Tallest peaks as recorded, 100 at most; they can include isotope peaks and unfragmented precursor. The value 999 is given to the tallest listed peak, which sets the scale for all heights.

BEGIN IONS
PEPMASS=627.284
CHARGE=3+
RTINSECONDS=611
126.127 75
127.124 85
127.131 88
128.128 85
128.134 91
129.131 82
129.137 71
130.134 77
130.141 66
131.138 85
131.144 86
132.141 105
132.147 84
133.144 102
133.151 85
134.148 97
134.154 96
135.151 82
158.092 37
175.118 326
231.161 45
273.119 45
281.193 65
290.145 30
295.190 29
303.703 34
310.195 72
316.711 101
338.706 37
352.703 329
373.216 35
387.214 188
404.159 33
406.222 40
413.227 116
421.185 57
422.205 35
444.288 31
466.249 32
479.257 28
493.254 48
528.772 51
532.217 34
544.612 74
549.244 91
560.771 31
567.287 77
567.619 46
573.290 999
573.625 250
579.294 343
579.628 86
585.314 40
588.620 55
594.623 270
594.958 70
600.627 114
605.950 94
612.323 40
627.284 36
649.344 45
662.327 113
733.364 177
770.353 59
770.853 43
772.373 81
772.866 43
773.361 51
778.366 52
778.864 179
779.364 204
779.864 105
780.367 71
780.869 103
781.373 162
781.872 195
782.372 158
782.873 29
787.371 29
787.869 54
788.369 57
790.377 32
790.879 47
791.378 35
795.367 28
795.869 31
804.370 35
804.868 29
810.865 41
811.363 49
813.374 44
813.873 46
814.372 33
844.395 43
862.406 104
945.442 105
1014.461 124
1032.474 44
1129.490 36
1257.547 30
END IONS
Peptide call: (+304.21)-RQDS(+79.97)M(+15.99)EALQMDR
Certainty: firm, 99%
Runners-up: -
Modifications: a TMTpro tag on the N-terminus, phosphorylation on S4 and oxidation on M5
Elemental formula: C65[13C]7H124N21[15N]2O29PS2
Share of listed intensity explained: 43%
Backbone bonds with an ion: 10 of 11
Neutral mass: 1878.830 Da
Fragment assignments: [(126.127, "reporter ion"), (127.124, "reporter ion"), (127.131, "reporter ion"), (128.128, "reporter ion"), (128.134, "reporter ion"), (129.131, "reporter ion"), (129.137, "reporter ion"), (130.134, "reporter ion"), (130.141, "reporter ion"), (131.138, "reporter ion"), (131.144, "reporter ion"), (132.141, "reporter ion"), (132.147, "reporter ion"), (133.144, "reporter ion"), (133.151, "reporter ion"), (134.148, "reporter ion"), (134.154, "reporter ion"), (135.151, "reporter ion"), (158.092, "y1-NH3"), (175.118, "y1"), (231.161, "b1++"), (273.119, "y2-NH3"), (290.145, "y2"), (295.190, "b2++"), (352.703, "b3++"), (387.214, "b4-H3PO4++"), (404.159, "y3-NH3"), (421.185, "y3"), (532.217, "y4-NH3"), (549.244, "y4"), (560.771, "b7-H3PO4++"), (594.623, "precursor-H3PO4+++"), (594.958, "precursor-H3PO4+++ isotope"), (605.950, "precursor-CH4SO+++"), (627.284, "precursor+++"), (662.327, "y5"), (733.364, "y6"), (804.370, "b11-H3PO4++"), (804.868, "b11-H3PO4++ isotope"), (844.395, "y7-H2O"), (862.406, "y7"), (945.442, "y8-CH4SO")]

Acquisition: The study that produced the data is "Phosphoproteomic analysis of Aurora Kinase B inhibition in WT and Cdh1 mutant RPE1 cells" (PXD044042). The sample analysed here came from Homo sapiens. Experimental condition: strain: RPE1; material: cells; tmt mix: wild type and Cdh1 mutant, barasertib and untreated. Enzyme used for proteolysis: trypsin. MS2 spectra: HCD, acquired on Orbitrap Eclipse.